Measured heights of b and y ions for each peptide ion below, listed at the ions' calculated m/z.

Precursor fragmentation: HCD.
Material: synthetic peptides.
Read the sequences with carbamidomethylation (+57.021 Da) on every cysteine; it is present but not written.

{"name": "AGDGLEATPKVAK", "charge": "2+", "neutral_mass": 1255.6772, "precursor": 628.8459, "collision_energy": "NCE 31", "ms2": [[129.066,10,"b2"],[147.113,14,"y1"],[218.150,21,"y2"],[244.093,14,"b3"],[301.114,29,"b4"],[317.218,10,"y3"],[414.198,19,"b5"],[422.250,4,"y8++"],[445.313,3,"y4"],[478.792,5,"y9++"],[507.303,21,"y10++"],[542.366,53,"y5"],[543.241,10,"b6"],[564.817,15,"y11++"],[593.327,13,"y12++"],[614.278,5,"b7"],[643.414,37,"y6"],[714.451,67,"y7"],[715.326,5,"b8"],[843.493,100,"y8"],[956.578,10,"y9"],[1013.599,10,"y10"],[1039.542,8,"b11"],[1110.579,5,"b12"],[1128.626,4,"y11"]]}

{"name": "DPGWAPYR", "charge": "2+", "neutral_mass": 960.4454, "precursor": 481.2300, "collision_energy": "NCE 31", "ms2": [[175.119,18,"y1"],[213.087,32,"b2"],[270.108,31,"b3"],[346.679,1,"y5++"],[375.190,4,"y6++"],[423.716,21,"y7++"],[435.235,56,"y3"],[456.188,6,"b4"],[506.272,100,"y4"],[527.225,5,"b5"],[692.352,44,"y5"],[749.373,65,"y6"]]}

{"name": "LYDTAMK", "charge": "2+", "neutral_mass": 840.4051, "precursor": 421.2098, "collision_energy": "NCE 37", "ms2": [[147.113,77,"y1"],[277.155,5,"b2"],[278.153,100,"y2"],[349.190,42,"y3"],[450.238,54,"y4"],[565.265,53,"y5"],[728.328,38,"y6"]]}

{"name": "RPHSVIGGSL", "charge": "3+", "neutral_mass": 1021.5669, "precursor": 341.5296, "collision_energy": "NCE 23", "ms2": [[110.071,3,"imm. H"],[132.102,79,"y1"],[196.114,3,"b3++"],[219.134,17,"y2"],[239.630,19,"b4++"],[254.161,51,"b2"],[289.164,46,"b5++"],[345.706,36,"b6++"],[374.217,51,"b7++"],[391.220,11,"b3"],[402.727,87,"b8++"],[446.243,24,"b9++"],[478.252,20,"b4"],[577.320,100,"b5"],[690.405,26,"b6"],[747.426,7,"b7"],[804.448,52,"b8"]]}

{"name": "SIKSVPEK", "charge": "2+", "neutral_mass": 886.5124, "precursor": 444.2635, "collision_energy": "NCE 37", "ms2": [[147.113,24,"y1"],[201.123,5,"b2"],[276.155,10,"y2"],[329.218,2,"b3"],[344.205,5,"y6++"],[373.208,100,"y3"],[416.250,6,"b4"],[472.277,8,"y4"],[515.319,7,"b5"],[559.309,17,"y5"],[687.404,21,"y6"]]}

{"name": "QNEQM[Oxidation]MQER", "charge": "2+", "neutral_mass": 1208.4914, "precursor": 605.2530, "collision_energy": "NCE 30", "ms2": [[175.119,58,"y1"],[243.109,26,"b2"],[304.162,45,"y2"],[372.151,31,"b3"],[419.681,4,"y6++"],[432.220,68,"y3"],[563.261,53,"y4"],[710.296,100,"y5"],[838.355,57,"y6"],[967.397,60,"y7"],[1081.440,23,"y8"]]}

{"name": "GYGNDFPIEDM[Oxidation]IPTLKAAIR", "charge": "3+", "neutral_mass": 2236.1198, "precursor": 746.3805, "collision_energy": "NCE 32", "ms2": [[175.119,7,"y1"],[221.092,15,"b2"],[278.114,6,"b3"],[288.203,2,"y2"],[359.240,4,"y3"],[430.277,11,"y4"],[435.282,13,"y8++"],[491.824,1,"y9++"],[507.183,10,"b5"],[558.372,9,"y5"],[565.342,5,"y10++"],[622.855,8,"y11++"],[654.252,6,"b6"],[671.456,4,"y6"],[687.376,20,"y12++"],[743.919,9,"y13++"],[772.504,5,"y7"],[792.445,90,"y14++"],[865.979,17,"y15++"],[869.557,100,"y8"],[923.493,4,"y16++"],[982.641,9,"y9"],[1009.025,5,"y18++"],[1129.676,5,"y10"],[1244.703,7,"y11"],[1373.746,7,"y12"],[1486.830,2,"y13"],[1583.883,2,"y14"]]}

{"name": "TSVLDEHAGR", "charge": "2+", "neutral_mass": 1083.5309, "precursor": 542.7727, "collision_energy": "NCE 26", "ms2": [[175.119,3,"y1"],[189.087,31,"b2"],[232.140,12,"y2"],[285.143,2,"y5++"],[288.155,37,"b3"],[303.178,15,"y3"],[342.657,6,"y6++"],[399.199,43,"y7++"],[401.239,11,"b4"],[440.236,26,"y4"],[448.733,91,"y8++"],[492.249,39,"y9++"],[516.266,8,"b5"],[569.279,34,"y5"],[645.309,2,"b6"],[684.306,91,"y6"],[782.368,7,"b7"],[797.390,100,"y7"],[853.405,7,"b8"],[896.458,33,"y8"],[910.427,2,"b9"],[983.490,4,"y9"]]}

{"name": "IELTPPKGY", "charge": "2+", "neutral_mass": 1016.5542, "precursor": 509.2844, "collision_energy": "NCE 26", "ms2": [[182.081,1,"y1"],[243.134,57,"b2"],[281.155,4,"y5++"],[331.679,2,"y6++"],[356.218,12,"b3"],[457.266,8,"b4"],[464.250,5,"y4"],[561.303,100,"y5"],[662.351,29,"y6"],[775.435,37,"y7"],[904.477,13,"y8"]]}

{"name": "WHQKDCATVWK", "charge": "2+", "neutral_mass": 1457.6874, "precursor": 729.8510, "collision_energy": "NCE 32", "ms2": [[147.113,22,"y1"],[324.146,100,"b2"],[333.192,66,"y2"],[432.261,9,"y3"],[452.204,28,"b3"],[463.701,1,"b7++"],[514.224,8,"b8++"],[533.308,5,"y4"],[563.759,6,"b9++"],[568.282,2,"y9++"],[580.299,2,"b4"],[604.345,3,"y5"],[636.811,51,"y10++"],[656.798,5,"b10++"],[695.326,5,"b5"],[764.376,11,"y6"],[855.357,3,"b6"],[879.403,17,"y7"],[926.394,5,"b7"],[1007.498,25,"y8"],[1027.441,8,"b8"],[1126.510,22,"b9"],[1135.556,37,"y9"],[1272.615,2,"y10"],[1312.589,4,"b10"]]}

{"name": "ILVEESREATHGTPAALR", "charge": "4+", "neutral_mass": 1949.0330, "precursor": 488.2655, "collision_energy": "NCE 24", "ms2": [[227.175,12,"b2"],[264.169,3,"y5++"],[456.244,2,"y13+++"],[499.259,1,"y14+++"],[527.330,6,"y5"],[542.273,9,"y15+++"],[575.296,100,"y16+++"],[612.990,37,"y17+++"],[685.399,2,"y7"]]}

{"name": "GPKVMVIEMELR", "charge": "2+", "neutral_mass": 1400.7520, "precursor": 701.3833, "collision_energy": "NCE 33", "ms2": [[155.081,22,"b2"],[175.119,25,"y1"],[283.176,27,"b3"],[288.203,45,"y2"],[382.245,48,"b4"],[417.246,12,"y3"],[513.285,13,"b5"],[548.286,9,"y4"],[612.354,7,"b6"],[624.346,2,"y10++"],[677.329,14,"y5"],[725.438,3,"b7"],[790.413,32,"y6"],[889.481,40,"y7"],[1020.522,100,"y8"],[1119.590,51,"y9"],[1247.685,18,"y10"]]}